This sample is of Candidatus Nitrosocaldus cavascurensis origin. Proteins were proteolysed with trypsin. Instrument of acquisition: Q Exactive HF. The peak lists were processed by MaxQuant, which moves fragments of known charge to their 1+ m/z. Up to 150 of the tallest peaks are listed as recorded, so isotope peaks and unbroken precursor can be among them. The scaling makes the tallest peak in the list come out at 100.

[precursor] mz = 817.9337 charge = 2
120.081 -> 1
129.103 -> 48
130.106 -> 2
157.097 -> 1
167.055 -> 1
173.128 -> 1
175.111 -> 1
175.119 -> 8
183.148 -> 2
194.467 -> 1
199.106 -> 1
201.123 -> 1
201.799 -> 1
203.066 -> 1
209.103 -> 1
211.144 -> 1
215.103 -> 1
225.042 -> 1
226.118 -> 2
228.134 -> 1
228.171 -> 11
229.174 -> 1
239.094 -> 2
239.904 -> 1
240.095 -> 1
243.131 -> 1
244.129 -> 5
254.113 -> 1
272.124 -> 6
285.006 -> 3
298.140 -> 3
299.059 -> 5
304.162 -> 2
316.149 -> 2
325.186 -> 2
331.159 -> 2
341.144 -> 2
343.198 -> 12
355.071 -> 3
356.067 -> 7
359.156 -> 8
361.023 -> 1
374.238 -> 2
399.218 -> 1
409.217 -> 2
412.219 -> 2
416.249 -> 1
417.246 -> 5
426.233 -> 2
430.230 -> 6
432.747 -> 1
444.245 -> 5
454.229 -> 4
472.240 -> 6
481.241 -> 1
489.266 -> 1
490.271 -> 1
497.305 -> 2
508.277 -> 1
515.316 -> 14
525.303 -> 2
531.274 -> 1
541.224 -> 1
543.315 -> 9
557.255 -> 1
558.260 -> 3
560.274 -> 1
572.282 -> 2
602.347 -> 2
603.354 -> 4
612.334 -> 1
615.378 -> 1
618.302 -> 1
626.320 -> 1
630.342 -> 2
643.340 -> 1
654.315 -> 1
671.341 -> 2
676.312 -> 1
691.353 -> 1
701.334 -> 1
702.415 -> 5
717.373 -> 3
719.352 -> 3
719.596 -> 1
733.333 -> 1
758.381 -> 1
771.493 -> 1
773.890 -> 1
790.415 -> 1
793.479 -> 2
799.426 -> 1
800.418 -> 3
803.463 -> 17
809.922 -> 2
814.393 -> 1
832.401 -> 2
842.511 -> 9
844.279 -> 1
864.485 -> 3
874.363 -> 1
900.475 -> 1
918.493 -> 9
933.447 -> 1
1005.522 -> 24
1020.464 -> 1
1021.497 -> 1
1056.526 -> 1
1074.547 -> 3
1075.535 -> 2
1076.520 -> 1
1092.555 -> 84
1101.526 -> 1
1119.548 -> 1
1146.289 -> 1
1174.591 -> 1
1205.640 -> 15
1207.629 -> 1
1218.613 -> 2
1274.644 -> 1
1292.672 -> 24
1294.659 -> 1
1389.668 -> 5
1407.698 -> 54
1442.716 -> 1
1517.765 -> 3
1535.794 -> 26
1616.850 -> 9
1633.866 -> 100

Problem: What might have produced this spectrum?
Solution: VKDSISSDTSVVIER
Conf.: secure, 99%

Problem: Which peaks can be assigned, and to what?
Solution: 175.119 y1+, 304.162 y2+, 417.246 y3+, 615.378 y5+, 702.415 y6+, 803.463 y7+, 918.493 y8+, 1005.522 y9+, 1092.555 y10+, 1205.640 y11+, 1292.672 y12+, 1407.698 y13+, 1535.794 y14+, 228.171 b2+, 343.198 b3+, 430.230 b4+, 543.315 b5+, 630.342 b6+, 717.373 b7+, 832.401 b8+, 933.447 b9+, 1119.548 b11+, 1218.613 b12+, 900.475 y8-H2O+, 1074.547 y10-H2O+, 1075.535 y10-NH3+, 211.144 b2-NH3+, 325.186 b3-H2O+, 412.219 b4-H2O+, 525.303 b5-H2O+, 612.334 b6-H2O+, 814.393 b8-H2O+, 515.316 a5+, 602.347 a6+, 173.128 internal-SI-CO, 201.123 internal-SI, 203.066 internal-DS, 244.129 internal-KD, 298.140 internal-DSI-H2O, 316.149 internal-DSI, 331.159 internal-KDS, 444.245 internal-KDSI, 229.174 b2+ isotope